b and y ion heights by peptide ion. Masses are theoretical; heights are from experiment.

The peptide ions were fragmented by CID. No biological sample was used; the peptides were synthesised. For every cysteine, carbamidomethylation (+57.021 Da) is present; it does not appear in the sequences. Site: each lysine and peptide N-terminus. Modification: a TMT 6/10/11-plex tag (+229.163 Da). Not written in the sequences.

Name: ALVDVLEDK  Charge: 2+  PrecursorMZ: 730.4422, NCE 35
301.207; 18 [b1],
376.276; 58 [y1],
414.291; 26 [b2],
474.266; 2 [y6 2+],
491.303; 20 [y2],
513.360; 23 [b3],
620.345; 18 [y3],
628.387; 100 [b4],
733.429; 3 [y4],
832.498; 55 [y5],
840.539; 16 [b6],
947.525; 32 [y6],
969.582; 18 [b7],
1046.593; 21 [y7],
1084.609; 52 [b8],
1159.677; 16 [y8]

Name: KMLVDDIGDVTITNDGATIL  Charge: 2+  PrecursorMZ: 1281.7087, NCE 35
587.428; 8 [b1],
703.362; 1 [y7],
718.469; 5 [b2],
772.942; 21 [b10 2+],
804.410; 4 [y8],
823.465; 12 [b11 2+],
831.553; 9 [b3],
880.007; 14 [b12 2+],
917.494; 1 [y9],
930.621; 27 [b4],
987.553; 13 [b14 2+],
1018.542; 1 [y10],
1045.066; 48 [b15 2+],
1045.648; 100 [b5],
1073.577; 15 [b16 2+],
1109.095; 29 [b17 2+],
1117.610; 1 [y11],
1159.619; 21 [b18 2+],
1160.675; 82 [b6],
1216.161; 8 [b19 2+],
1330.781; 7 [b8],
1402.742; 2 [y14],
1445.807; 37 [b9],
1517.769; 2 [y15],
1544.876; 30 [b10],
1645.923; 12 [b11],
1731.865; 1 [y17],
1759.008; 21 [b12],
1860.055; 5 [b13],
1974.098; 2 [b14]

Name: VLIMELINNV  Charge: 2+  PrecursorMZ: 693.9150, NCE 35
329.239; 17 [b1],
442.323; 33 [b2],
555.407; 42 [b3],
686.447; 50 [b4],
928.574; 100 [b6],
945.507; 8 [y8],
1058.591; 17 [y9]

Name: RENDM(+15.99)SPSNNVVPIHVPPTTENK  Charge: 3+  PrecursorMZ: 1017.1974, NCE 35
376.276; 31 [y1],
459.758; 7 [y6 2+],
490.319; 10 [y2],
508.285; 24 [y7 2+],
515.314; 3 [b2],
557.819; 7 [y8 2+],
619.361; 7 [y3],
626.348; 7 [y9 2+],
629.357; 3 [b3],
695.815; 10 [b10 2+],
720.409; 10 [y4],
731.417; 21 [y11 2+],
744.384; 28 [b4],
745.349; 21 [b11 2+],
780.951; 21 [y12 2+],
794.883; 31 [b12 2+],
821.457; 21 [y5],
830.485; 3 [y13 2+],
843.409; 14 [b13 2+],
887.507; 14 [y14 2+],
891.419; 14 [b5],
899.951; 24 [b14 2+],
918.509; 31 [y6],
944.528; 17 [y15 2+],
968.481; 100 [b15 2+],
978.451; 41 [b6],
988.044; 48 [y16 2+],
1036.571; 3 [y17 2+],
1066.541; 3 [b17 2+],
1075.504; 7 [b7],
1080.087; 7 [y18 2+],
1114.631; 17 [y8],
1153.604; 28 [y19 2+],
1162.536; 3 [b8],
1211.118; 3 [y20 2+],
1251.689; 10 [y9],
1268.139; 10 [y21 2+],
1276.579; 10 [b9],
1280.637; 7 [b21 2+],
1337.658; 10 [b22 2+],
1390.622; 3 [b10],
1461.826; 17 [y11],
1489.690; 10 [b11],
1560.895; 7 [y12],
1588.759; 24 [b12],
1798.896; 3 [b14]

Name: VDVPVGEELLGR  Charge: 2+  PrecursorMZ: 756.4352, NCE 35
329.239; 10 [b1],
345.224; 1 [y3],
444.266; 100 [b2],
458.309; 13 [y4],
543.334; 38 [b3],
587.351; 18 [y5],
640.387; 3 [b4],
739.455; 13 [b5],
773.415; 5 [y7],
796.477; 5 [b6],
872.484; 3 [y8],
925.519; 15 [b7],
969.536; 80 [y9],
1054.562; 20 [b8],
1068.605; 79 [y10],
1167.646; 7 [b9],
1183.632; 26 [y11],
1280.730; 4 [b10],
1337.751; 5 [b11]

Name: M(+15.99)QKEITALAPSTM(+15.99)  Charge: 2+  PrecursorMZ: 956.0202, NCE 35
451.186; 49 [y4],
505.264; 1 [b2],
522.223; 16 [y5],
603.352; 4 [b6 2+],
635.307; 3 [y6],
638.870; 20 [b7 2+],
695.412; 43 [b8 2+],
703.892; 3 [y11 2+],
706.344; 1 [y7],
730.931; 100 [b9 2+],
779.457; 7 [b10 2+],
807.392; 7 [y8],
822.973; 13 [b11 2+],
862.522; 1 [b3],
873.497; 27 [b12 2+],
920.476; 1 [y9],
991.565; 3 [b4],
1104.649; 8 [b5],
1205.696; 5 [b6],
1276.734; 9 [b7],
1389.818; 31 [b8],
1460.855; 88 [b9]